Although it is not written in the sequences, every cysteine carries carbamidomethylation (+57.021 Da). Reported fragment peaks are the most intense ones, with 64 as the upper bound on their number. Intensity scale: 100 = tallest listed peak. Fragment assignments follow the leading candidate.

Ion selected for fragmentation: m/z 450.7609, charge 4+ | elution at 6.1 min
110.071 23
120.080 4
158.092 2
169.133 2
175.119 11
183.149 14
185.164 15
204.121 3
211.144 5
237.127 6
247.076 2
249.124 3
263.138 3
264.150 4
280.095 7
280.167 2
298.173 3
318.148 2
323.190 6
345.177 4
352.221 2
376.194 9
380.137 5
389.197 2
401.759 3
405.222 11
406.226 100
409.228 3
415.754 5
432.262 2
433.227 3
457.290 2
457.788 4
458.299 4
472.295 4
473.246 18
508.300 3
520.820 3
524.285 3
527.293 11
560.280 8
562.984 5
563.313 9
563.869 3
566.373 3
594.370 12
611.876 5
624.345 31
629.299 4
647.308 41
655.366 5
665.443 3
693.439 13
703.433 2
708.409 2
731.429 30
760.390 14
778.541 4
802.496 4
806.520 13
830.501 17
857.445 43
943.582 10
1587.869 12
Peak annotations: y1 +R 175.119 | y3 +SN 376.194 | y4 +P 473.246 | y4++ 237.127 | y5 +S 560.280 | y6 +S 647.308 | y7 +L 760.390 | y8 +P 857.445 | y14 1587.869 | y15+++ +V 562.984 | b5 594.370 | b6 +V 693.439 | b7 +I 806.520 | b8 +H 943.582 | b8++ 472.295 | b9++ +P 520.820 | y1-NH3 158.092 | y6-H2O 629.299 | b11-H2O++ 611.876 | a2 185.164 | a5 566.373 | a6 665.443 | internal PL-CO 183.149 | internal PL 211.144 | internal PLS-H2O 280.167 | internal PLS 298.173 | Imm-H 110.071
Peptide: LVQRPVIHPLSSPSNR
Confidence: almost certain
Not ruled out: nothing close
Mods: none
Precursor mass error: -1.2 ppm
Matched intensity: 49%
Bonds covered: 12 of 15
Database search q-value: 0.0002
Neutral mass: 1799.014 Da
Stretches of unproven order: Q3-P5, S14-N15

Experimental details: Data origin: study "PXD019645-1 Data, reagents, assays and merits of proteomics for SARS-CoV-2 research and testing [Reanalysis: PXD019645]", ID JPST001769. For digestion, trypsin was used. Which instrument? Orbitrap Fusion Lumos.